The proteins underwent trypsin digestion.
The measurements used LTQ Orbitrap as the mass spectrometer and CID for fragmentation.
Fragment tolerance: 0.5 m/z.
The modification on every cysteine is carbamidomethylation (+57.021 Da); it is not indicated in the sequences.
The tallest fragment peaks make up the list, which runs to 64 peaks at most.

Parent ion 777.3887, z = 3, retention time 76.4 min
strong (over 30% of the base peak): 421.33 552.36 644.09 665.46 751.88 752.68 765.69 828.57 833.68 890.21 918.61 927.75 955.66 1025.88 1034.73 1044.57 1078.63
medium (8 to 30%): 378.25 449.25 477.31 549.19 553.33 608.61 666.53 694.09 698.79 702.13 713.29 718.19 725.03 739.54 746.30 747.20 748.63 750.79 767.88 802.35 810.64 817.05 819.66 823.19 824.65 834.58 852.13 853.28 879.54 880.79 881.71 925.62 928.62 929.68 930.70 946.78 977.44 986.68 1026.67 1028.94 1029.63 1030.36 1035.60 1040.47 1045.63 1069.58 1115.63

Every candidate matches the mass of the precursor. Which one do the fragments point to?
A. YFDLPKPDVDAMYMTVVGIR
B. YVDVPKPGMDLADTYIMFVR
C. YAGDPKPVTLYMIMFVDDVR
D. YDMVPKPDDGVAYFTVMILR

The answer is B. Match counts for b and y ions: 3 for A, 21 for B, 8 for C and 5 for D.

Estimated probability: 0.99
Peak labels: 378.25 (b3); 421.33 (y3); 477.31 (b4); 552.36 (y4); 553.33 (y4 iso1); 608.61 (b11++); 644.09 (b12++); 665.46 (y5); 666.53 (y5 iso1); 751.88 (b14++); 828.57 (y6); 833.68 (b15++); 890.21 (b16++); 927.75 (y16++); 955.66 (b17++); 1034.73 (y18++); 1044.57 (y8); 1045.63 (y8 iso1); 1069.58 (b19-H2O++); 1078.63 (b19++); 1115.63 (y9)